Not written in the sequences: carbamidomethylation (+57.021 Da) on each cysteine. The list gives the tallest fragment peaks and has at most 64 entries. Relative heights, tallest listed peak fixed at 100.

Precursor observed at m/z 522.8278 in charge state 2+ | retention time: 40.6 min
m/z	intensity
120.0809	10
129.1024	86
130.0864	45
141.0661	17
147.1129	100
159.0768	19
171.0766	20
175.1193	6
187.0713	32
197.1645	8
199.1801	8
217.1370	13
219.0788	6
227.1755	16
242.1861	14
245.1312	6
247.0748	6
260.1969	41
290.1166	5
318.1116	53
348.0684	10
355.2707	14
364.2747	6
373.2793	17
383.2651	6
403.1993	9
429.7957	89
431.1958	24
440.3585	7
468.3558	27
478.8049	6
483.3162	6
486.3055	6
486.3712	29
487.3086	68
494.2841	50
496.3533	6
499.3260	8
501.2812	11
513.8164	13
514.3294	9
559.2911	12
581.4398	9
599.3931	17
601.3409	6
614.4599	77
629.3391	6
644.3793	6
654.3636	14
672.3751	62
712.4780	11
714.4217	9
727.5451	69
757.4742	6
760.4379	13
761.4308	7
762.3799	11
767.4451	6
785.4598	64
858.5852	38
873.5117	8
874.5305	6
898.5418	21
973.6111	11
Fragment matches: y1-H2O = 129.1024; y1-NH3 = 130.0864; y1 = 147.1129; a2 = 159.0768; b2 = 187.0713; internal II-CO = 199.1801; internal ML-CO = 217.1370; internal DM-CO = 219.0788; internal II = 227.1755; y2-H2O = 242.1861; internal ML = 245.1312; internal DM = 247.0748; y2 = 260.1969; a3 = 290.1166; b3 = 318.1116; y3-H2O = 355.2707; y6²⁺ = 364.2747; y3 = 373.2793; a4 = 403.1993; y7²⁺ = 429.7957; b4 = 431.1958; y4-H2O = 468.3558; y8²⁺ = 487.3086; b5 = 559.2911; y5 = 614.4599; a6 = 644.3793; b6-H2O = 654.3636; b6 = 672.3751; y6 = 727.5451; b7-H2O = 767.4451; b7 = 785.4598; y7 = 858.5852; b8 = 898.5418; y8 = 973.6111
Leading candidate: ADMLKIIIK (0.99)
Error: -0.2 ppm
Explained intensity: 76%
Bond coverage: 8 of 8
Precursor neutral mass: 1043.641 Da

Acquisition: The sample: run type: standard. Fragment ions were generated by HCD. Origin: chemical peptide synthesis.